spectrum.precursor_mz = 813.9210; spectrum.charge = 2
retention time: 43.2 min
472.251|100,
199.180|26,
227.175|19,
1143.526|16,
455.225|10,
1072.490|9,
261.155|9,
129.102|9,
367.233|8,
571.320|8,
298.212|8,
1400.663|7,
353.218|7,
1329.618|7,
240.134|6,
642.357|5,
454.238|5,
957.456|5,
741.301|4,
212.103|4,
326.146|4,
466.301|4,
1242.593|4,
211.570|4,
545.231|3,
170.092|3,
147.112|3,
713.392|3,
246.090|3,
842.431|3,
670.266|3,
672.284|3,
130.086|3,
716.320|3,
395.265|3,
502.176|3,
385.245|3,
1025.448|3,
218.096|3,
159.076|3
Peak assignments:
* 129.102 = y1-18
* 130.086 = y1-17
* 147.112 = y1
* 159.076 = internal AS
* 199.180 = a2
* 212.103 = internal PN
* 227.175 = b2
* 261.155 = y2
* 298.212 = b3
* 326.146 = internal PNN
* 367.233 = b4-18
* 385.245 = b4
* 454.238 = y4-18
* 455.225 = y4-17
* 466.301 = b5-18
* 472.251 = y4
* 571.320 = y5
* 642.357 = y6
* 713.392 = y7
* 842.431 = y8
* 957.456 = y9
* 1072.490 = y10
* 1143.526 = y11
* 1242.593 = y12
* 1329.618 = y13
* 1400.663 = y14
Suggested sequence: LIASVADDEAAVPNNK (firm)
PTMs: none
Calculated mass: 1625.8261 Da
Mass error: +0.8 ppm
Backbone bonds with an ion: 13 of 15
Protein's organism: Mus musculus
Stretches of unproven order: P13-N14

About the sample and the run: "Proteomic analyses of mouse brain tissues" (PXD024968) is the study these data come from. Sample species: Mus musculus. The digesting enzyme was trypsin. Instrument: Q Exactive HF (fragmentation by HCD).